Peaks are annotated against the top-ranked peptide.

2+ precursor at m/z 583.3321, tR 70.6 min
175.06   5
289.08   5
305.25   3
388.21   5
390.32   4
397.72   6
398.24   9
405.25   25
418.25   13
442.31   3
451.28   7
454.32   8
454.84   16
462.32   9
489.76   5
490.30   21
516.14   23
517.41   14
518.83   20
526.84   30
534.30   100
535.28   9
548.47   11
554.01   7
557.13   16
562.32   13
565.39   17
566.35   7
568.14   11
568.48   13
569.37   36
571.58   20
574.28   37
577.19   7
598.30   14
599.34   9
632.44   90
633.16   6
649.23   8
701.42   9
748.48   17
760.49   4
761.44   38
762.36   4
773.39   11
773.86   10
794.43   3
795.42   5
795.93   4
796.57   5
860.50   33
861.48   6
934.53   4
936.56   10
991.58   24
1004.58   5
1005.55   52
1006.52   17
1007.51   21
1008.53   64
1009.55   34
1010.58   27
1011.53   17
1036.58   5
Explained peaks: [(175.06, "y1"), (289.08, "y2-17"), (388.21, "y3-17"), (390.32, "a1"), (405.25, "y3"), (418.25, "b1"), (517.41, "b2"), (534.30, "y4"), (535.28, "y4 iso1"), (574.28, "parent-18^2"), (632.44, "b3"), (649.23, "y5"), (748.48, "y6"), (761.44, "b4"), (762.36, "b4 iso1"), (860.50, "b5"), (861.48, "b5 iso1"), (991.58, "b6")]
Proposed sequence: [TMTpro]-LVDEVMR (prob. 99%)
Mods: a TMTpro tag on the N-terminus
Formula: C44[13C]7H89N11[15N]2O15S
Calculated monoisotopic mass: 1164.6497 Da
Error: -0.1 ppm
Matched intensity: 40%
Bond coverage: 6 of 6
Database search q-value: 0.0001
Species: Streptomyces formicae
Order taken from the database: none

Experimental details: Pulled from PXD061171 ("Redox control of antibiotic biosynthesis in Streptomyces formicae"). The sample comes from Streptomyces formicae. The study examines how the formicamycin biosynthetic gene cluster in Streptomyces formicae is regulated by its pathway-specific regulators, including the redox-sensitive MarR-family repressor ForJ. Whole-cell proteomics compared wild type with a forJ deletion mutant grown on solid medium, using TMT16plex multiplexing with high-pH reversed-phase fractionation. Digestion was done with trypsin. Instrument used: Orbitrap Eclipse. Fragmentation used: CID. Fragment tolerance: 0.5 m/z.